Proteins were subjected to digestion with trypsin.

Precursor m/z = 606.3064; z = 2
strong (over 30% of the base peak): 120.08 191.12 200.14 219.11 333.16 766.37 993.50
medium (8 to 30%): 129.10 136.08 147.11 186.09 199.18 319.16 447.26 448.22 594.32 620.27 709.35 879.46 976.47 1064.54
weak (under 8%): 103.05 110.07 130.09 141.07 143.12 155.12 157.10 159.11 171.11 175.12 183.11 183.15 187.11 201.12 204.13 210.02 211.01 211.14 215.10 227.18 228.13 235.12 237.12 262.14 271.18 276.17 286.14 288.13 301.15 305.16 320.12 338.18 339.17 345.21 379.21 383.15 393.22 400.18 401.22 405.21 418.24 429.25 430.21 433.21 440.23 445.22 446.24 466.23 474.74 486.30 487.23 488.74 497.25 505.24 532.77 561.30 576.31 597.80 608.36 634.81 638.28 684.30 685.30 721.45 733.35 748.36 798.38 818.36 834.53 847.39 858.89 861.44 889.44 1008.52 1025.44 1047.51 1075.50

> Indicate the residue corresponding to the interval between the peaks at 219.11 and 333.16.
The peaks are 114.05 apart, matching asparagine (N) with residue mass 114.04.

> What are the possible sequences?
1. FANLGDFKGDK: very high

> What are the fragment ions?
imm F = 120.08 | y1-H2O = 129.10 | y1-NH3 = 130.09 | internal-LG-CO = 143.12 | y1 = 147.11 | internal-LG = 171.11 | internal-AN = 186.09 | a2 = 191.12 | internal-NL-CO = 200.14 | b2 = 219.11 | internal-NL = 228.13 | y2 = 262.14 | internal-FK = 276.17 | internal-LGD = 286.14 | y3-H2O = 301.15 | a3 = 305.16 | y3 = 319.16 | internal-GDF = 320.12 | b3 = 333.16 | internal-NLGD = 400.18 | a4 = 418.24 | y4-H2O = 429.25 | internal-LGDF = 433.21 | y8++ = 440.23 | b4 = 446.24 | y4 = 447.26 | internal-GDFK = 448.22 | y9-NH3++ = 488.74 | y9++ = 497.25 | y10++ = 532.77 | y5-H2O = 576.31 | y5 = 594.32 | precursor-NH3++ = 597.80 | y6 = 709.35 | y7-H2O = 748.36 | y7 = 766.37 | y8-H2O = 861.44 | y8 = 879.46 | y9-NH3 = 976.47 | y9 = 993.50 | y10 = 1064.54